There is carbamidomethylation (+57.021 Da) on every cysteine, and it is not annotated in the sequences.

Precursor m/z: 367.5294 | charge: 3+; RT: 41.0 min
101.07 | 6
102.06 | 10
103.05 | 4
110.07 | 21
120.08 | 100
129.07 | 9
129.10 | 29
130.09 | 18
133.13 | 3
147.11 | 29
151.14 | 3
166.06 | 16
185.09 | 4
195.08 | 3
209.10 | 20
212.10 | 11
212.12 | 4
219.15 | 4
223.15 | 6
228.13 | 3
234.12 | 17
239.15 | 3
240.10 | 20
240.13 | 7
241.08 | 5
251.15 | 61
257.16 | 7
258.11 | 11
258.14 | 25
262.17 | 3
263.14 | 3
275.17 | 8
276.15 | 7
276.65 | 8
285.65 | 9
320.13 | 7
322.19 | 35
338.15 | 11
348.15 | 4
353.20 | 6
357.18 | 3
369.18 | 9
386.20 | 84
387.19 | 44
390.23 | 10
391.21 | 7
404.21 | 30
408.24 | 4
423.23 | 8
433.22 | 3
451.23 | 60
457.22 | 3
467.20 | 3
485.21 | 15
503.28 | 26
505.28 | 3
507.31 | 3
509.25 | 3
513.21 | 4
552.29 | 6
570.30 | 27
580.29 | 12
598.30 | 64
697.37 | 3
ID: IHAEFVQ(+0.98)QK, probability 75%; or IHAEFVQQ(+0.98)K, probability 25%
Positional isomers that this scan does not fully resolve.
Source protein: E3 ubiquitin-protein ligase TRIM21 (TRIM21, P19474)
Location: 178-186
Protein's organism: Homo sapiens
Neutral mass: 1099.566 Da
What each peak is, assuming the first:
147.11: y1
275.17: y2
404.21: y3
503.28: y4
251.15: b2
322.19: b3
451.23: b4
598.30: b5
697.37: b6
129.10: y1-H2O
130.09: y1-NH3
257.16: y2-H2O
258.14: y2-NH3
386.20: y3-H2O
387.19: y3-NH3
433.22: b4-H2O
580.29: b5-H2O
223.15: a2
423.23: a4
570.30: a5
209.10: HA internal
258.11: Q(+0.98)Q internal
320.13: HAE-H2O internal
338.15: HAE internal
348.15: AEF internal
357.18: VQ(+0.98)Q internal
485.21: HAEF internal
101.07: immonium Q
102.06: immonium E
110.07: immonium H
120.08: immonium F

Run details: organism=Homo sapiens. Sample details: strain: Kit225; material: T-cells; silac mix: unstimulated (light), IL-2 5 min (medium), IL-15 5 min (heavy); method: triple SILAC, Q Exactive; extract: phosphotyrosine immunoprecipitation. Protein cleavage by trypsin. Which fragmentation method? HCD.